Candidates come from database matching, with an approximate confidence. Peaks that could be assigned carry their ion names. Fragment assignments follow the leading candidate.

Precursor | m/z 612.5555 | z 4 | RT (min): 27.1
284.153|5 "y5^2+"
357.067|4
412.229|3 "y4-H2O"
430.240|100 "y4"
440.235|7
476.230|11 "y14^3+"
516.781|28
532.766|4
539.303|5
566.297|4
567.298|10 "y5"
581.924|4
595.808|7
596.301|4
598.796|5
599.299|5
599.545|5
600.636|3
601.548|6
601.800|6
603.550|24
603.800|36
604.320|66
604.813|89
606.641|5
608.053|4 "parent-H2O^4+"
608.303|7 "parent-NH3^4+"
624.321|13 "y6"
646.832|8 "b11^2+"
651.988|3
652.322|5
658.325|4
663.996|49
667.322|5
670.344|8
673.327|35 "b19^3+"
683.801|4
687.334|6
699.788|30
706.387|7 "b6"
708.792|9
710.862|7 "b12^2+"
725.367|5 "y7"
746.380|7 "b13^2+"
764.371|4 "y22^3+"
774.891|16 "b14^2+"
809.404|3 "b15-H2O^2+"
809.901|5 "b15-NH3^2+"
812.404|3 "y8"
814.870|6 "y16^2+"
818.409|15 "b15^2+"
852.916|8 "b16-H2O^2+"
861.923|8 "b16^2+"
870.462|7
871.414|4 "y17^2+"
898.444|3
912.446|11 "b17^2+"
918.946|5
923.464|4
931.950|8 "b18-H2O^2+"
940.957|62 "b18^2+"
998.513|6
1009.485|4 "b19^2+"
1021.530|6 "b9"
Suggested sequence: RIYTTALSDRDQAGSSTGHPASR 99%
PTMs: none; Chemical formula: C100H163N35O37; Monoisotopic mass: 2446.1949 Da; Precursor mass error: -0.8 ppm; Protein: E3 ubiquitin-protein ligase MYCBP2 (Mycbp2, Q7TPH6); Measured neutral mass: 2446.193 Da; Order not shown by the fragments: I2-A6, S8-D9, R10-D11, P20-R23

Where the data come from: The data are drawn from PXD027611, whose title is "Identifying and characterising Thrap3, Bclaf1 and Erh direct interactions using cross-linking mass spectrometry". The sample was taken from Mus musculus. Nuclear extract anti-ARID1A IP on Protein G Dynabeads, on-bead DSSO cross-linking, Tris quench, LysC/trypsin digestion, high-pH reversed-phase fractionation (8 fractions), nanoLC C18 Orbitrap Lumos, CID-MS2/MS3 targeted on DSSO mass difference. Recorded for this sample: strain: mouse embryonic stem cells; material: nuclear extract; treatment: DSSO cross-linking; extract: anti-ARID1A immunoprecipitation, high-pH reversed-phase fractionated. enzyme=trypsin. The instrument in this experiment was Orbitrap Fusion Lumos; ions were fragmented by CID.